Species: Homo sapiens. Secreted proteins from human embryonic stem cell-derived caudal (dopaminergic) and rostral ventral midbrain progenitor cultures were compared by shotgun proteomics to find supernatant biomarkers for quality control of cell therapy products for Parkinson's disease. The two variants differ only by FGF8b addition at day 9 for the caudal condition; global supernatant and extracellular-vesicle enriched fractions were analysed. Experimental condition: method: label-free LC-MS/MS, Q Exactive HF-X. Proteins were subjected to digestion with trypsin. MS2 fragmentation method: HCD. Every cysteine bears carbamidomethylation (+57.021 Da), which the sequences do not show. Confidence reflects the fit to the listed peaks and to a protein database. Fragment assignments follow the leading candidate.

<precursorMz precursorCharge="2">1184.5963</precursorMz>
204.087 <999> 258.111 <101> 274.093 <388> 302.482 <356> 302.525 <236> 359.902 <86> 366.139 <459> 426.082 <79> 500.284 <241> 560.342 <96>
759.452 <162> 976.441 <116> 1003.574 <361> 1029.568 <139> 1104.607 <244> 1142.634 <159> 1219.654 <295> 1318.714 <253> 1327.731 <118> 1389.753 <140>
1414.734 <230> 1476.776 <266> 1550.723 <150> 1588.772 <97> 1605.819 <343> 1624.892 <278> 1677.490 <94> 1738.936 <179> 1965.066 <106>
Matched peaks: 759.452 = y(7)+ | 1003.574 = y(9)+ | 1104.607 = y(10)+ | 1219.654 = y(11)+ | 1318.714 = y(12)+ | 1389.753 = y(13)+ | 1476.776 = y(14)+ | 1588.772 = y(15)-NH3+ | 1605.819 = y(15)+
Proposed peptide: AFQETSVESAVDTPFPAGIFVR
Assignment confidence: strong, 90%
Lower-ranked matches: n/a
Mass error: +1.4 ppm
Share of listed intensity explained: 32%
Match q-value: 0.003
Species: Homo sapiens
Measured neutral mass: 2367.178 Da
Cleavage: one end was not made by the enzyme